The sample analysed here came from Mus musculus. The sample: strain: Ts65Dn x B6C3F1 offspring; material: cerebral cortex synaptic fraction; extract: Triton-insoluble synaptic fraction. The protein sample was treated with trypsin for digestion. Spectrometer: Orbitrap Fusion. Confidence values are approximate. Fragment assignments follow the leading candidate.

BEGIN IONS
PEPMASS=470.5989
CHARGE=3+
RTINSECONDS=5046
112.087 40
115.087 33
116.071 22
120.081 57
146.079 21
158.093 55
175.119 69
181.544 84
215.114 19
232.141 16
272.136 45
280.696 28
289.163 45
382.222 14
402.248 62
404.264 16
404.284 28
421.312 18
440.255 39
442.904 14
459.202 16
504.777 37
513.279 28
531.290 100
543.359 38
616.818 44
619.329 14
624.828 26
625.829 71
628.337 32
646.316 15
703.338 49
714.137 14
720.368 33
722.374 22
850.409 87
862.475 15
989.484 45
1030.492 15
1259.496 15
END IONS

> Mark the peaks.
112.087 = R-NH3 immonium | 120.081 = F immonium | 158.093 = y1-NH3 | 175.119 = y1 | 215.114 = y2-NH3 | 232.141 = y2 | 272.136 = y3-NH3 | 280.696 = b2^2 | 289.163 = y3 | 402.248 = y4 | 404.284 = b1 | 440.255 = b5^2 | 504.777 = b6^2 | 513.279 = y5-H2O | 531.290 = y5 | 543.359 = b2-NH3 | 646.316 = y6 | 703.338 = y7 | 850.409 = y8 | 862.475 = b5-NH3 | 989.484 = y9-NH3

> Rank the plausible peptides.
[TMTpro]-VRFGDELGGR, high, 99%

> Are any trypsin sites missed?
Cleavage did not occur after R2; the total is 1.

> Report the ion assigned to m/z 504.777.
m/z 504.777 is labelled b6^2, which refers to the first 6 residues (VRFGDE), charge 2+.